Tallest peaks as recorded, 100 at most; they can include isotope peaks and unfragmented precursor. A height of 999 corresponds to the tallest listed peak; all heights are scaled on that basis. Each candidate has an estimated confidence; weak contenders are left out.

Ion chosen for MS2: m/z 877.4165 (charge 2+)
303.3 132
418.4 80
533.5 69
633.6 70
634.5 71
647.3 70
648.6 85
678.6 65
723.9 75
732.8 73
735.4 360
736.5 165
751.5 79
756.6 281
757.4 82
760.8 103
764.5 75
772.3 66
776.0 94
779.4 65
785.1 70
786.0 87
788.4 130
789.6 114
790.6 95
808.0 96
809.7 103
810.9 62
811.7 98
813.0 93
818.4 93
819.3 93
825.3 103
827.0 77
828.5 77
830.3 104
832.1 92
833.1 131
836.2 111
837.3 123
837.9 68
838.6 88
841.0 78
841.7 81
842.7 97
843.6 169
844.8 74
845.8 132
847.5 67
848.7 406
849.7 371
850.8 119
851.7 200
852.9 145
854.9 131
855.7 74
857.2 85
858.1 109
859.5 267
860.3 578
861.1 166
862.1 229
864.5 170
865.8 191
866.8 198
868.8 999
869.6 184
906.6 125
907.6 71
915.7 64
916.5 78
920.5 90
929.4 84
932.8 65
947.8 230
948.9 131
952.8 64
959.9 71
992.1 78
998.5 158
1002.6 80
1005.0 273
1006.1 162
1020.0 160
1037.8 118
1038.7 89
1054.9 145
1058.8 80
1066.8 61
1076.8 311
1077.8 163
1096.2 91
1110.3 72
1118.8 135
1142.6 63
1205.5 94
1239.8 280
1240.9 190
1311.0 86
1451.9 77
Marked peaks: 303.3 y2+, 418.4 y3+, 533.5 y4+, 648.6 y5+, 678.6 b6+, 735.4 y6+, 736.5 y6+ iso1, 756.6 y13++, 848.7 y7+, 868.8 precursor-H2O++, 906.6 b8+, 907.6 b8+ iso1, 947.8 y8+, 948.9 y8+ iso1, 1002.6 b9-NH3+, 1058.8 y9-H2O+, 1076.8 y9+, 1077.8 y9+ iso1, 1239.8 y10+, 1240.9 y10+ iso1, 1311.0 y11+, 1451.9 b13+
Top hit: EISNAYEVLSDDDKR 99%
Elemental formula: C73H116N20O30
Calculated monoisotopic mass: 1752.8166 Da
Mass error: +1.0 ppm
Bonds covered: 11 of 14
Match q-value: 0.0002
Precursor neutral mass: 1752.818 Da
Residues the ladder does not order: E1-I2, S3-N4, K14-R15

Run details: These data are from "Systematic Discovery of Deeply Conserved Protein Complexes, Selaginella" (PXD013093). Derived from Selaginella moellendorffii. Sample details: run type: fraction series; material: green tissue; extract: native protein extract, size exclusion chromatography; fraction: SEC fraction 04. For digestion, trypsin was used. Instrument used: Orbitrap Fusion Lumos. Fragment m/z values are accurate only to about 0.5.